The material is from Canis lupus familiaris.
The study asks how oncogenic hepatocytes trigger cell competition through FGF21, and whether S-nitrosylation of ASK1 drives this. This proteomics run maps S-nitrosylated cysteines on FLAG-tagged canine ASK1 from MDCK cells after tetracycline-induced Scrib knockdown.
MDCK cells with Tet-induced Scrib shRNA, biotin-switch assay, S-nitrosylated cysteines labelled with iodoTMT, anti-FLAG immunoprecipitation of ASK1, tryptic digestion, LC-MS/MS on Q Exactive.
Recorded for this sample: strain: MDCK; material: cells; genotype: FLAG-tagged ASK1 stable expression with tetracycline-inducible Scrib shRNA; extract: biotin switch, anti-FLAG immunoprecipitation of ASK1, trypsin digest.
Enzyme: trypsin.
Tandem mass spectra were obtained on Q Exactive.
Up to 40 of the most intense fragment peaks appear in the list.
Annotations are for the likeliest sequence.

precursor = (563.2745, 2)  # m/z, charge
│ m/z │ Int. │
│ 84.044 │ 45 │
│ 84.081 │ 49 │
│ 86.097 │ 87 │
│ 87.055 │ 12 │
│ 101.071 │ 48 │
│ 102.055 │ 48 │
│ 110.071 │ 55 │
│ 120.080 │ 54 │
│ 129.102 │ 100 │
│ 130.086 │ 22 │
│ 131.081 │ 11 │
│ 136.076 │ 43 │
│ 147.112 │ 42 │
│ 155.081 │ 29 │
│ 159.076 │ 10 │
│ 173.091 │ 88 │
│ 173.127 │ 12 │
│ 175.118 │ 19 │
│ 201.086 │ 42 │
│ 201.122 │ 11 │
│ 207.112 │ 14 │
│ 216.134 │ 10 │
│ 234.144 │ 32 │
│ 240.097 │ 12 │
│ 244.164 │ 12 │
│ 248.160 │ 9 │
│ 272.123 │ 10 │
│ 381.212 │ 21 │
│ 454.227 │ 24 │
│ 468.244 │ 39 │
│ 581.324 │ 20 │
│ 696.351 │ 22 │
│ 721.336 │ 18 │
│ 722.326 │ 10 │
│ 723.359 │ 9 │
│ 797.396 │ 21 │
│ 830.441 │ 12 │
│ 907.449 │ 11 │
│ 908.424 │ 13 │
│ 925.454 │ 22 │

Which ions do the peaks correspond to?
{"147.112": "y1", "234.144": "y2", "381.212": "y3", "468.244": "y4", "581.324": "y5", "696.351": "y6", "797.396": "y7", "925.454": "y8", "201.086": "b2", "129.102": "y1-H2O", "130.086": "y1-NH3", "216.134": "y2-H2O", "907.449": "y8-H2O", "908.424": "y8-NH3", "454.227": "y8-H2O++", "173.091": "a2", "173.127": "int LS-CO", "201.122": "int LS", "84.044": "imm E-H2O", "84.081": "imm K-NH3", "86.097": "imm L/I", "101.071": "imm Q", "102.055": "imm E", "120.080": "imm F"}

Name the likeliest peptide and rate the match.
* AEQTDLSFSK (high, 99%)

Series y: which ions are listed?
y1, y2, y3, y4, y5, y6, y7 and y8.

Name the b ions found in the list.
b2.

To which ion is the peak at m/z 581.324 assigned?
The peak at m/z 581.324 is assigned to y5, which represents the last 5 residues (LSFSK), charge 1+.